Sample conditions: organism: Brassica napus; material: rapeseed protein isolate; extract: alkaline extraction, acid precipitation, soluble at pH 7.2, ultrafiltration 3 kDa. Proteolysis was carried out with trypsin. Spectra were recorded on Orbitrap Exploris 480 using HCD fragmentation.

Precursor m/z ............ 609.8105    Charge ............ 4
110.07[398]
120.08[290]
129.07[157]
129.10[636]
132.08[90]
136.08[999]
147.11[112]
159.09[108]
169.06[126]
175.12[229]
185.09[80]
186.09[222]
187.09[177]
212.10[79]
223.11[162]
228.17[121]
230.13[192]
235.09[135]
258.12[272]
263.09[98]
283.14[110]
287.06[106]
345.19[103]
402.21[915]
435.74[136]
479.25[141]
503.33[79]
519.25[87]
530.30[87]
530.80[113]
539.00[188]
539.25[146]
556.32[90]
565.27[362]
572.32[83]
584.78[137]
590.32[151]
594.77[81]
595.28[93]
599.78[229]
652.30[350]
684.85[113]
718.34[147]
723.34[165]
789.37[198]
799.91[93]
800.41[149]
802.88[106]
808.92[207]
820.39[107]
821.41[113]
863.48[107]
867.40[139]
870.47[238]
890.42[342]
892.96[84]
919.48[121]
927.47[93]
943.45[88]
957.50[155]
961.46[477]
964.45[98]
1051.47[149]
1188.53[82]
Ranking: {"VKFNTIETTLTHSSGPASYGGP(+15.99)R": "leaning"}
Observed mass: 2435.213 Da
Peak assignments: 175.12 y1 +R, 345.19 y3 +GP(+15.99), 402.21 y4 +G, 565.27 y5 +Y, 283.14 y5 2+, 652.30 y6 +S, 723.34 y7 +A, 820.39 y8 +P, 964.45 y10 +SG, 1051.47 y11 +S, 1188.53 y12 +H, 594.77 y12 2+, 802.88 y16 2+, 867.40 y17 2+ +E, 228.17 b2 +VK, 590.32 b5 +FNT, 808.92 b15 2+, 892.96 b17 2+ +PA, 136.08 y2-NH3 2+, 572.32 b5-H2O, 684.85 b12-NH3 2+, 799.91 b15-H2O 2+, 927.47 b18-H2O 2+, 110.07 imm. H, 120.08 imm. F, 595.28 y12 2+ M+1, 800.41 b15-H2O 2+ M+1